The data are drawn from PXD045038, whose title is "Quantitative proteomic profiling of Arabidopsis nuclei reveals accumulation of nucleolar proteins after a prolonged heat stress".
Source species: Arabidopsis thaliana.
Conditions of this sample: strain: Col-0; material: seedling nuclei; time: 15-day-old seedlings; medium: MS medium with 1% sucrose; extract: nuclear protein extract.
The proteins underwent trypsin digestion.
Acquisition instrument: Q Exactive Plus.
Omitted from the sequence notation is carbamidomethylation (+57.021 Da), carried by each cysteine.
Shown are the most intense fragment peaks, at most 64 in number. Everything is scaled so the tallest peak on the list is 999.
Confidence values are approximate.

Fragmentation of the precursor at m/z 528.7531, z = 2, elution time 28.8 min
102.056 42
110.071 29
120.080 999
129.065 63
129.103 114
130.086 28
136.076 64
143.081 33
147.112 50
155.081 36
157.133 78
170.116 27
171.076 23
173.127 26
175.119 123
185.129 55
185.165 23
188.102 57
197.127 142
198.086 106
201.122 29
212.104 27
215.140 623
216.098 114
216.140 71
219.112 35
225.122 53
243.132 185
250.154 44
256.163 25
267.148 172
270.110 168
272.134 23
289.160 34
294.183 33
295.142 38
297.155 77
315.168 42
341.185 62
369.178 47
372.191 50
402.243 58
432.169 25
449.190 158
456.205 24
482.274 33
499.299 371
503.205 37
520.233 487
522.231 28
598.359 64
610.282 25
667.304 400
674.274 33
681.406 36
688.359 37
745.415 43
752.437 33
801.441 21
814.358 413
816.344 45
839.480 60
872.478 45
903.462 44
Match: EIFFACNR
Conf.: 99%
Calculated monoisotopic mass: 1055.4859 Da; Precursor error: +5.5 ppm; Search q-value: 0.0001; Protein's organism: Arabidopsis thaliana; Order not shown by the fragments: E1-I2
What each peak is: 102.056 -> a1; 120.080 -> imm. F; 175.119 -> y1; 215.140 -> a2; 219.112 -> internal FA; 225.122 -> b2-18; 243.132 -> b2; 267.148 -> internal FF-28; 272.134 -> y2-17; 289.160 -> y2; 295.142 -> internal FF; 372.191 -> b3-18; 432.169 -> y3-17; 449.190 -> y3; 503.205 -> y4-17; 520.233 -> y4; 667.304 -> y5; 814.358 -> y6
Likely interfering peptide: NTVPGDVSAM[+15.9949]VPGGIR (3+), giving 216.098 -> b2; 402.243 -> y4; 499.299 -> y5; 598.359 -> y6; 903.462 -> y9